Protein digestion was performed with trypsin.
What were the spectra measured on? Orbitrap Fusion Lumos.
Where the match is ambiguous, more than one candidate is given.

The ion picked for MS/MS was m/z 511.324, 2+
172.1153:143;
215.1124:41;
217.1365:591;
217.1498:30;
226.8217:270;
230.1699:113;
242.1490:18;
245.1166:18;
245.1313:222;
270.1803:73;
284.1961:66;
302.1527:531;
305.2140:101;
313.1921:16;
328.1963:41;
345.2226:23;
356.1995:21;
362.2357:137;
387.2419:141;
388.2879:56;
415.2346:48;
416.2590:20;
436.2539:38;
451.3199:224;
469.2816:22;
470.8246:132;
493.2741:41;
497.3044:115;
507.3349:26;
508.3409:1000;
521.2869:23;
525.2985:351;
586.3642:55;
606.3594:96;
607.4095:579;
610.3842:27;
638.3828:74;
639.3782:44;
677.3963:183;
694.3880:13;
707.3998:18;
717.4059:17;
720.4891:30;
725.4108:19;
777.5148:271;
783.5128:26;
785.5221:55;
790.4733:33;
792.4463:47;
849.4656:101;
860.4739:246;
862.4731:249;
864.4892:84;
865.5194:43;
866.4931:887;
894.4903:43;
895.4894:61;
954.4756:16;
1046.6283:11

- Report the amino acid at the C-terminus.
  That is lysine (K).

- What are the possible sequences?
  MIGLVGK[+304.2071] [0.95]

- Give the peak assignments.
  217.1365 a2 | 245.1313 b2 | 270.1803 int GLV | 284.1961 int IGL | 302.1527 b3 | 305.2140 tag ion | 387.2419 a4 | 415.2346 b4 | 451.3199 y1 | 508.3409 y2 | 607.4095 y3 | 720.4891 y4 | 777.5148 y5

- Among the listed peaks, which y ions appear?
  y1, y2, y3, y4 and y5.

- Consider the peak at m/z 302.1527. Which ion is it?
  Identity of m/z 302.1527: b3 - the first 3 residues (MIG), charge 1+.

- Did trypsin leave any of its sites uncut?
  No missed cleavages.

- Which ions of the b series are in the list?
  b2, b3 and b4.